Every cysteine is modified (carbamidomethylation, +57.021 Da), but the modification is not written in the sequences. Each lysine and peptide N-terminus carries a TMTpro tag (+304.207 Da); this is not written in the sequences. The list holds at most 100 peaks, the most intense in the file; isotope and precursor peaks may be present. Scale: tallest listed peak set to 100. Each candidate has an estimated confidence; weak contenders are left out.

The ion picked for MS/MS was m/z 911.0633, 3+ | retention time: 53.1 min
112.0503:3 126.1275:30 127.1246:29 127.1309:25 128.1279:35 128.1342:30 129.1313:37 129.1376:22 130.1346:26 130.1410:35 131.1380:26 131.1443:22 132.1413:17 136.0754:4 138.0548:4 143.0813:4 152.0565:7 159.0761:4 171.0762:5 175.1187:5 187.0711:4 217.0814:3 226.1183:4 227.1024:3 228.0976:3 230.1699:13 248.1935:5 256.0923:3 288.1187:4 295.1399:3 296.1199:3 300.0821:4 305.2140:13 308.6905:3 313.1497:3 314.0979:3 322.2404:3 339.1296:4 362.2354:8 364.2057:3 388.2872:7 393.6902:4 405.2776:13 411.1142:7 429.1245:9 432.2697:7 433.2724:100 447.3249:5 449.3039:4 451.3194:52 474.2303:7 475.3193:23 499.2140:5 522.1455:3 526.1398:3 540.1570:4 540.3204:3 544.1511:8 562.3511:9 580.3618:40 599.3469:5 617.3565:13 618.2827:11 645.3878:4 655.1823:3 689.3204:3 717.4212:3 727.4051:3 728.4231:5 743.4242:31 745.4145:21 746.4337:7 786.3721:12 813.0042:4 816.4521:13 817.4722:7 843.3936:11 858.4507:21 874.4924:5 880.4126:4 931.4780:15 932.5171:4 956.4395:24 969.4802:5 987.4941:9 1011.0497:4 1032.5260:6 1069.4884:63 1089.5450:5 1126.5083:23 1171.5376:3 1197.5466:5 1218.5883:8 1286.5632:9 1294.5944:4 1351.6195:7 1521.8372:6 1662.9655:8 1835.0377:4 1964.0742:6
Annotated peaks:
451.3194	y1 +K
580.3618	y2 +E
743.4242	y3 +Y
858.4507	y4 +D
987.4941	y5 +E
433.2724	b1 +Q
617.3565	b3 +PS
745.4145	b4 +Q
816.4521	b5 +A
931.4780	b6 +D
1032.5260	b7 +T
1089.5450	b8 +G
1218.5883	b9 +E
562.3511	y2-H2O
969.4802	y5-H2O
1171.5376	y7-H3PO4
1286.5632	y8-H3PO4
599.3469	b3-H2O
727.4051	b4-H2O
405.2776	a1
717.4212	a4
159.0761	TG internal
187.0711	AD internal
217.0814	DT internal
288.1187	ADT internal
295.1399	PSQ-H2O internal
313.1497	PSQ internal
499.2140	PSQAD internal
136.0754	imm Y
305.2140	intact tag
126.1275	reporter
127.1246	reporter
127.1309	reporter
128.1279	reporter
128.1342	reporter
129.1313	reporter
129.1376	reporter
130.1346	reporter
130.1410	reporter
131.1380	reporter
131.1443	reporter
132.1413	reporter
Peptide: QPSQADTGEEDS[Phospho]DEDYEK
Reliability: 99%
Molecular formula: C97[13C]14H170N23[15N]4O50P | Calculated monoisotopic mass: 2730.1679 Da | Precursor mass error: +0.1 ppm | Bond coverage: 13 of 17 | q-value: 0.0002 | Taxon: Mus musculus | Precursor neutral mass: 2730.168 Da | Order taken from the database: P2-S3, E10-D13

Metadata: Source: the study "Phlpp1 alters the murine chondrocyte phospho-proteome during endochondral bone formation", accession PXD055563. The sample material stems from Mus musculus. The peptides come from proteins digested with trypsin. Spectra from Orbitrap Fusion Lumos.